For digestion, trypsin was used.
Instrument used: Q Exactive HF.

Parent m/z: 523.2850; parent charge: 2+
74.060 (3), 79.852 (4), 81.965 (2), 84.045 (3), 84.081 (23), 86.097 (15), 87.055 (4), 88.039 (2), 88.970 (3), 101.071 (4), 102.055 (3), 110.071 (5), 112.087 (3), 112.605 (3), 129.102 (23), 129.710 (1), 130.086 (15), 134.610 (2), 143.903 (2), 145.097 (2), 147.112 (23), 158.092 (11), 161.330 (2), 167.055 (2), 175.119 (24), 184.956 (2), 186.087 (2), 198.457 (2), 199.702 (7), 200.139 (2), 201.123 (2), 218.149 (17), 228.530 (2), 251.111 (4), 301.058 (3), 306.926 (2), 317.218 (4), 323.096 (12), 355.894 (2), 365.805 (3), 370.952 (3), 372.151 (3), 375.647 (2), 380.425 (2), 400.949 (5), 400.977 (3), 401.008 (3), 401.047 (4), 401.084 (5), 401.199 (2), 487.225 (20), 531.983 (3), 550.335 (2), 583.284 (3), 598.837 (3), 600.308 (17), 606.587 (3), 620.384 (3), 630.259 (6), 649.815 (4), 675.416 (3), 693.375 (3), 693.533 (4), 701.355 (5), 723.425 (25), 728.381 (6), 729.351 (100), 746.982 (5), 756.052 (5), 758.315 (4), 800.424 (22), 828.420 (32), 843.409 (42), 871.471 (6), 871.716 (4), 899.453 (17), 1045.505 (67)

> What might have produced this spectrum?
* SRQDIEVAK [confident]

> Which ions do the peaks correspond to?
84.045 (immonium E-H2O); 84.081 (immonium K-NH3); 86.097 (immonium L/I); 88.039 (immonium D); 101.071 (immonium Q); 102.055 (immonium E); 112.087 (immonium R-NH3); 129.102 (y1-H2O); 130.086 (y1-NH3); 147.112 (y1); 200.139 (y2-H2O); 201.123 (y2-NH3); 218.149 (y2); 317.218 (y3); 487.225 (b4); 583.284 (b5-NH3); 600.308 (b5); 701.355 (a6); 729.351 (b6); 800.424 (a7); 828.420 (b7); 899.453 (b8)

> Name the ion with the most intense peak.
For m/z 729.351, the assignment is b6: the first 6 residues (SRQDIE), charge 1+.

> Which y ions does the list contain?
y1, y2 and y3.

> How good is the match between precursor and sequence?
Since the calculated m/z is 523.2855, the error works out to -0.9 ppm.